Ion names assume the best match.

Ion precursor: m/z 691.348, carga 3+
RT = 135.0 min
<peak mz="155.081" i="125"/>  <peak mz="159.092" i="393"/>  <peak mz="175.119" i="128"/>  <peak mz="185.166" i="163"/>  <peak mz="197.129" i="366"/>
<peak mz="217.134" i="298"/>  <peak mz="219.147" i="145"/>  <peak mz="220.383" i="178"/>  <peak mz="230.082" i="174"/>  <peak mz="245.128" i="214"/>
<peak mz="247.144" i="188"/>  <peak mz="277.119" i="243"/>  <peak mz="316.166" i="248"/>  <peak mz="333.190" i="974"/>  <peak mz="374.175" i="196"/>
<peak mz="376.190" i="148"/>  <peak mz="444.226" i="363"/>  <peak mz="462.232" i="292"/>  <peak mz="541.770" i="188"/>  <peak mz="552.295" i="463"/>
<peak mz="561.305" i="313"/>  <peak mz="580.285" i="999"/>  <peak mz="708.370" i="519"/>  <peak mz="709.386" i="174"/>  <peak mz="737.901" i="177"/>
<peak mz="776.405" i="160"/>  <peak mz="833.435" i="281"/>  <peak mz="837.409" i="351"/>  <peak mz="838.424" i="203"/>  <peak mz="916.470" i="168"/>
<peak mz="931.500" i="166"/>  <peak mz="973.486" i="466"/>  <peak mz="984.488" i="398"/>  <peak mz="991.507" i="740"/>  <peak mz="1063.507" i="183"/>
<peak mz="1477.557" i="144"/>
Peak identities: 580.285 -> b5 | 333.190 -> y2 | 991.507 -> b10 | 708.370 -> y5 | 973.486 -> b10-H2O | 552.295 -> a5 | 984.488 -> y7 | 159.092 -> immonium W | 197.129 -> a2 | 444.226 -> y3-H2O | 837.409 -> y6 | 561.305 -> y4 | 217.134 -> int PF-CO | 462.232 -> y3 | 833.435 -> b8 | 316.166 -> y2-NH3 | 277.119 -> int FE | 245.128 -> int PF | 247.144 -> int FV | 916.470 -> b9-H2O | 776.405 -> b7 | 219.147 -> int FV-CO | 155.081 -> int GP
Best match: (-18.01)-EIAFHPVGTGPFEFVEWK, probability 65%; alternatively anything else, probability 35%
Measured neutral mass: 2071.022 Da

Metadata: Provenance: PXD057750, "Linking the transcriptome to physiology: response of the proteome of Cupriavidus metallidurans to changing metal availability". The sample originates from Cupriavidus metallidurans CH34. Recorded for this sample: medium: Tris-buffered mineral salt medium with sodium gluconate. Enzymatic digestion was performed using trypsin. Setup: Orbitrap Exploris 480, HCD.